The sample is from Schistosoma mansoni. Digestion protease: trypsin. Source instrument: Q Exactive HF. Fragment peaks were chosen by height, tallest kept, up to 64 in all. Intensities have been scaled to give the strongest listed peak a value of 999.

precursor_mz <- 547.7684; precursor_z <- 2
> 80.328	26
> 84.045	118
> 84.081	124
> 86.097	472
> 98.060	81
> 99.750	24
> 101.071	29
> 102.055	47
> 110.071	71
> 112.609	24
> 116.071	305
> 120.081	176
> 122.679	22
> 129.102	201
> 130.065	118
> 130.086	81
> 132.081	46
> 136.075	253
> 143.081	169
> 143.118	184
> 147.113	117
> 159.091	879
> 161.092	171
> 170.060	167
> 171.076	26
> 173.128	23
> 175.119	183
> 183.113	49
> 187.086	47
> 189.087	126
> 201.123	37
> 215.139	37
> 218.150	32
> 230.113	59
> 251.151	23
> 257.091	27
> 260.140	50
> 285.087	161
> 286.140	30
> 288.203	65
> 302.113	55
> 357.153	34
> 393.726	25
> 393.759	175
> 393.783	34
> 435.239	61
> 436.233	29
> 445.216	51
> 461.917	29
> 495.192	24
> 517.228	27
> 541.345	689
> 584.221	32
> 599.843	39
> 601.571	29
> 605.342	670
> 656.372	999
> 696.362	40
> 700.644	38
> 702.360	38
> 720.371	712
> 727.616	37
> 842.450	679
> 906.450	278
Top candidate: STWDGLM[Oxidation]LR, probability 99%
Calculated monoisotopic mass: 1093.5226 Da | Bonds covered: 6 of 8 | Taxon: Schistosoma mansoni
Assignments:
> 80.328	26 "?"
> 84.045	118 "?"
> 84.081	124 "?"
> 86.097	472 "imm L/I"
> 98.060	81 "?"
> 99.750	24 "?"
> 101.071	29 "?"
> 102.055	47 "?"
> 110.071	71 "?"
> 112.609	24 "?"
> 116.071	305 "?"
> 120.081	176 "?"
> 122.679	22 "?"
> 129.102	201 "?"
> 130.065	118 "?"
> 130.086	81 "?"
> 132.081	46 "?"
> 136.075	253 "?"
> 143.081	169 "?"
> 143.118	184 "?"
> 147.113	117 "?"
> 159.091	879 "imm W"
> 161.092	171 "a(2)"
> 170.060	167 "?"
> 171.076	26 "b(2)-H2O"
> 173.128	23 "?"
> 175.119	183 "y(1)"
> 183.113	49 "?"
> 187.086	47 "?"
> 189.087	126 "b(2)"
> 201.123	37 "?"
> 215.139	37 "?"
> 218.150	32 "?"
> 230.113	59 "?"
> 251.151	23 "?"
> 257.091	27 "?"
> 260.140	50 "?"
> 285.087	161 "?"
> 286.140	30 "int(DGL)"
> 288.203	65 "y(2)"
> 302.113	55 "?"
> 357.153	34 "b(3)-H2O"
> 393.726	25 "?"
> 393.759	175 "?"
> 393.783	34 "?"
> 435.239	61 "y(3)"
> 436.233	29 "?"
> 445.216	51 "y(7)-NH3++"
> 461.917	29 "?"
> 495.192	24 "?"
> 517.228	27 "?"
> 541.345	689 "y(5)-CH4SO"
> 584.221	32 "?"
> 599.843	39 "?"
> 601.571	29 "?"
> 605.342	670 "y(5)"
> 656.372	999 "y(6)-CH4SO"
> 696.362	40 "?"
> 700.644	38 "?"
> 702.360	38 "y(6)-H2O"
> 720.371	712 "y(6)"
> 727.616	37 "?"
> 842.450	679 "y(7)-CH4SO"
> 906.450	278 "y(7)"